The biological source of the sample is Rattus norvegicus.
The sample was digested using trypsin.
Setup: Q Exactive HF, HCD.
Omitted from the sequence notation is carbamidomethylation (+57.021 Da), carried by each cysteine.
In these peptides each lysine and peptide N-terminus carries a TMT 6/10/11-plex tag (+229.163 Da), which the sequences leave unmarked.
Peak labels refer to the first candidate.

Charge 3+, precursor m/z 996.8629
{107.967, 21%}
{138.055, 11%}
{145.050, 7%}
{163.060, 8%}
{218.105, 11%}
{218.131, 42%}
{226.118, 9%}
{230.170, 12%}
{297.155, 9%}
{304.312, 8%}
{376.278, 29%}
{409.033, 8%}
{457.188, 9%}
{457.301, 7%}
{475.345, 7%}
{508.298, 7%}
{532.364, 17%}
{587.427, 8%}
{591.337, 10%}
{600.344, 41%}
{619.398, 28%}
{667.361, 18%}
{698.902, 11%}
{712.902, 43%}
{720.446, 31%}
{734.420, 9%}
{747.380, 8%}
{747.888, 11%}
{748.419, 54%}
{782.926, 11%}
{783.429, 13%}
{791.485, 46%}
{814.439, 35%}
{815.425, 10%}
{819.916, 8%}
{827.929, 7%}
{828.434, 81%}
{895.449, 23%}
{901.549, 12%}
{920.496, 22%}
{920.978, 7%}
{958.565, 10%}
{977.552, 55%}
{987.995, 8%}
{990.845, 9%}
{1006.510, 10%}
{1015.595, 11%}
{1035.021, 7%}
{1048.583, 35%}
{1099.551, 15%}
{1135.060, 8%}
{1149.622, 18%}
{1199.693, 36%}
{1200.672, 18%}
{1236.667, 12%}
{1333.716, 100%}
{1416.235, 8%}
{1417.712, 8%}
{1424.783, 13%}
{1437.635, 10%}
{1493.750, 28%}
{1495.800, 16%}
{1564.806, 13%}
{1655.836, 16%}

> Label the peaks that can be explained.
internal PQ = 226.118 | whole tag = 230.170 | internal PQA = 297.155 | y1+ = 376.278 | internal PQAC = 457.188 | y2+ = 475.345 | b6++ = 508.298 | y3+ = 532.364 | b1+ = 587.427 | b8-H2O++ = 591.337 | b8++ = 600.344 | y4+ = 619.398 | y12++ = 667.361 | b10++ = 712.902 | y5+ = 720.446 | y13++ = 747.380 | y13++ isotope = 747.888 | b11++ = 748.419 | y6+ = 791.485 | b12-NH3++ = 819.916 | b12++ = 828.434 | y16++ = 895.449 | b4+ = 901.549 | b5+ = 958.565 | y8+ = 977.552 | precursor-H2O+++ = 990.845 | b16++ = 1006.510 | b6+ = 1015.595 | b17++ = 1035.021 | y9+ = 1048.583 | b18++ = 1099.551 | b19++ = 1135.060 | y10+ = 1149.622 | b8+ = 1199.693 | y11+ = 1236.667 | y12+ = 1333.716 | b10+ = 1424.783 | y13+ = 1493.750 | b11+ = 1495.800 | y14+ = 1564.806 | b12+ = 1655.836

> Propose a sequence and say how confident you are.
KGEQGGPSPQACPSTAGEATSGVK
Reliability: almost certain

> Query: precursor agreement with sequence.
Calculated m/z 996.8603 implies an error of +2.6 ppm.